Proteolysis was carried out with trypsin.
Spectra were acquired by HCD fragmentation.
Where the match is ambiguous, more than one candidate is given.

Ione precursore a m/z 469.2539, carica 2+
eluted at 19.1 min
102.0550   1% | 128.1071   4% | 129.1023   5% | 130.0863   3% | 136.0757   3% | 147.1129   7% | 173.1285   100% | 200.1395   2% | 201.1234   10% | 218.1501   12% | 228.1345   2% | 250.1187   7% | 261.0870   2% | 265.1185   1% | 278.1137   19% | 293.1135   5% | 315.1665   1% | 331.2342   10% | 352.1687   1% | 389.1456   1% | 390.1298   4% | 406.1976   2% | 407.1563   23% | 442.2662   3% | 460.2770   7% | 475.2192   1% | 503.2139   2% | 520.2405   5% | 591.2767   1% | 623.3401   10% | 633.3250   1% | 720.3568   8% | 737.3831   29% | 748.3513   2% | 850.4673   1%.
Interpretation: SLNYEIAK (99%)
Molecular formula: C42H68N10O14; Theoretical neutral mass: 936.4916 Da; Matched intensity: 94%
Peaks accounted for: 102.0550: imm E, 129.1023: y1-H2O, 130.0863: y1-NH3, 136.0757: imm Y, 147.1129: y1, 173.1285: a2, 200.1395: y2-H2O, 201.1234: b2, 218.1501: y2, 228.1345: int LN, 250.1187: int NY-CO, 265.1185: int YE-CO, 278.1137: int NY, 293.1135: int YE, 315.1665: b3, 331.2342: y3, 389.1456: int NYE-H2O, 406.1976: int YEI, 407.1563: int NYE, 442.2662: y4-H2O, 460.2770: y4, 520.2405: int LNYE, 623.3401: y5, 720.3568: b6, 737.3831: y6, 850.4673: y7